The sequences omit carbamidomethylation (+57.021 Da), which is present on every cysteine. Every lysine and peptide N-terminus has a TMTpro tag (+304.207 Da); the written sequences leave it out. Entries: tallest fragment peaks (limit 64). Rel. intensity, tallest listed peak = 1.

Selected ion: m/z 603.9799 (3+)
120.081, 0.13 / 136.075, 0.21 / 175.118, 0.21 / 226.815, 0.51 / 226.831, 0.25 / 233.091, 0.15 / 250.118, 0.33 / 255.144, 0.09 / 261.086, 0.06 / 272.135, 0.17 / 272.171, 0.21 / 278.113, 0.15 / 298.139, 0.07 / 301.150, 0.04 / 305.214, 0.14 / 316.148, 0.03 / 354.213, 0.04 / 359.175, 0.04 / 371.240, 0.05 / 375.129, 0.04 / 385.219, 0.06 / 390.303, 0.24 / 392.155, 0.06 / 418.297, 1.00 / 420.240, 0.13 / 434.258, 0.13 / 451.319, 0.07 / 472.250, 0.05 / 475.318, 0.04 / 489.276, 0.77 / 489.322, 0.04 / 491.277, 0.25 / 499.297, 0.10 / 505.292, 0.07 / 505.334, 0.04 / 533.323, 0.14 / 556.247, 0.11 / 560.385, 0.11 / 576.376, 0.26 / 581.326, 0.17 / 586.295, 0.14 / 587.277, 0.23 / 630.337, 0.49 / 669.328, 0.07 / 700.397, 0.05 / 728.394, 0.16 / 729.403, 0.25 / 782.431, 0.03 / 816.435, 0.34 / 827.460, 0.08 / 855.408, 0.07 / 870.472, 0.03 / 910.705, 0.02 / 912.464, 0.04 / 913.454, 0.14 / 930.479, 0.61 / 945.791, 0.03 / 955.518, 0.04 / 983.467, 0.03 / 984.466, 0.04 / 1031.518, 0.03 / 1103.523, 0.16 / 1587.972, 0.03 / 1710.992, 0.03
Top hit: EFFVQWLHEDR (90%)
Calculated monoisotopic mass: 1808.9171 Da | Explained intensity: 16% | Protein match: MnmC-like methyltransferase domain-containing protein (Bd1986, Q6MLM1)
Ions assigned: 175.118 = y1; 272.135 = y2-18; 581.326 = b2; 728.394 = b3; 305.214 = cleaved tag; 434.258 = b1; 120.081 = Imm-F; 556.247 = y4; 827.460 = b4; 855.408 = y6; 669.328 = y5; 700.397 = a3; 984.466 = y7 M+1; 955.518 = b5; 983.467 = y7

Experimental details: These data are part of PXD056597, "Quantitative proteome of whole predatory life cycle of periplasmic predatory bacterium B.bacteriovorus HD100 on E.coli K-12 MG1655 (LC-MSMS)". The material is from Bdellovibrio bacteriovorus HD100. The study measures the proteome of the predatory bacterium Bdellovibrio bacteriovorus HD100 across its whole predatory life cycle on Escherichia coli K-12 MG1655 prey, sampling from 15 min to 7 h after mixing, plus attack-phase predator and prey-only controls. Each biological replicate (five in total) was TMTpro 18-plex labelled with a pooled reference, then fractionated at high pH before LC-MS/MS. The sample: strain: HD100 and K-12 MG1655; material: cell pellet; genotype: wild type; medium: Ca/HEPES buffer. Proteolysis: trypsin. Measurements were performed with Orbitrap Fusion Lumos as the instrument.